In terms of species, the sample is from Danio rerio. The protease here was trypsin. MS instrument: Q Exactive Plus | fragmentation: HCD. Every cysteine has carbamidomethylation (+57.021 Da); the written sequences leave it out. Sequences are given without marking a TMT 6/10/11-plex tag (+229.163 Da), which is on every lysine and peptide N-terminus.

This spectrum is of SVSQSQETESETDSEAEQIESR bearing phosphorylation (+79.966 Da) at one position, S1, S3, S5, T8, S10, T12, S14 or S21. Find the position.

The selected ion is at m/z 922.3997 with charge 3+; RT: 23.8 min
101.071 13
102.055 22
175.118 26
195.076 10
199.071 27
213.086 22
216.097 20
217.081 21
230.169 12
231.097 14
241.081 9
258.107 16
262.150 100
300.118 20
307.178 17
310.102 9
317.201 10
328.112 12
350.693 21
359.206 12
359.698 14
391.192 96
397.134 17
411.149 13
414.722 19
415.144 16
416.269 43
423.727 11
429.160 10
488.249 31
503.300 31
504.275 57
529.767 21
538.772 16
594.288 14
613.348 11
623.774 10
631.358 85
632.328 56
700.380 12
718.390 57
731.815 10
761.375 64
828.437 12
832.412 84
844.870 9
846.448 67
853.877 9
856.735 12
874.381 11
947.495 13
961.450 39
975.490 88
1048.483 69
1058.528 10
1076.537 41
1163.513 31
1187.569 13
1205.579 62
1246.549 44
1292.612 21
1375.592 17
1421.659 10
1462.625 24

When tested against b10+ at 1292.612 and b11+ at 1421.659, the placement at T12 holds and the placement at S10 does not. Judged by y9+ at 1048.483 and y10+ at 1163.513, the fit is to T12 and not to S14. A fit to b8+ at 1076.537, b9+ at 1205.579 and b10+ at 1292.612 is obtained with T12 and not with T8. The answer is T12, corresponding to SVSQSQETESET[Phospho]DSEAEQIESR.

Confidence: almost certain, 98%
Peaks accounted for:
101.07  Q immonium
102.06  E immonium
175.12  y1+
199.07  int(ES-H2O)
213.09  int(ET-H2O)
216.10  int(SQ)
217.08  int(ES)
230.17  tag ion
231.10  int(ET)
258.11  int(QE)
262.15  y2+
317.20  b1+
391.19  y3+
416.27  b2+
503.30  b3+
504.28  y4+
613.35  b4-H2O+
623.77  y11-H3PO4++
631.36  b4+
632.33  y5+
700.38  b5-H2O+
718.39  b5+
731.82  y13-H3PO4++
761.38  y6+
828.44  b6-H2O+
832.41  y7+
846.45  b6+
947.50  a7+
961.45  y8+
975.49  b7+
1048.48  y9+
1058.53  b8-H2O+
1076.54  b8+
1163.51  y10+
1187.57  b9-H2O+
1205.58  b9+
1246.55  y11-H3PO4+
1292.61  b10+
1375.59  y12-H3PO4+
1421.66  b11+
1462.63  y13-H3PO4+